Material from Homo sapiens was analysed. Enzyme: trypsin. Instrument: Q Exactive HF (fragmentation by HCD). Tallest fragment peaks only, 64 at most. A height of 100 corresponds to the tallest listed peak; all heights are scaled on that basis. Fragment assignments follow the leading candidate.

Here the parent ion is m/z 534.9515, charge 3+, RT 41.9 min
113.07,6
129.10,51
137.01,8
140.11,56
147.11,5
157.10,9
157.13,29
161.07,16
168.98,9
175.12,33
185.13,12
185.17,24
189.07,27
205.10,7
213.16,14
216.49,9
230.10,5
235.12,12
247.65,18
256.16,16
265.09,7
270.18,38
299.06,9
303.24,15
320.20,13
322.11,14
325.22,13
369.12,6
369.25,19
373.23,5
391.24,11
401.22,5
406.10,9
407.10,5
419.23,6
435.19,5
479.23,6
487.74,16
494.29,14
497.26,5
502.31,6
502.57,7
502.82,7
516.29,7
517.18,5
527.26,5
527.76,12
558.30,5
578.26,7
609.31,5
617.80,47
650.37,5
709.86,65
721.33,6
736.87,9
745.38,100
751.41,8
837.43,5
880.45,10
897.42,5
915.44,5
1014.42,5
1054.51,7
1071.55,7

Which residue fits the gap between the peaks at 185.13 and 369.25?
Gap: 184.12 | Match: lysine (K) with propionylation | Residue mass: 184.12

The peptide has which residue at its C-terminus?
R = arginine.

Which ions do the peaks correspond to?
- 175.12: y_1 +R
- 494.29: y_3 +YR
- 247.65: y_3++
- 609.31: y_4 +D
- 837.43: y_6 +VE
- 487.74: y_7++ +H
- 1071.55: y_8 +P
- 617.80: y_9++ +Y
- 709.86: y_10++ +K(prop)
- 745.38: y_11++ +A
- 497.26: y_11+++
- 185.13: b_2 +IA
- 369.25: b_3 +K(prop)
- 721.33: y_5-NH3
- 479.23: y_7-NH3++
- 1054.51: y_8-NH3
- 527.26: y_8-H2O++
- 527.76: y_8-NH3++
- 736.87: y_11-NH3++
- 157.13: a_2
- 235.12: internal PH
- 256.16: internal AK(prop)
- 578.26: internal PHVED

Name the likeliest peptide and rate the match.
IAK(prop)YPHVEDYRR (90%)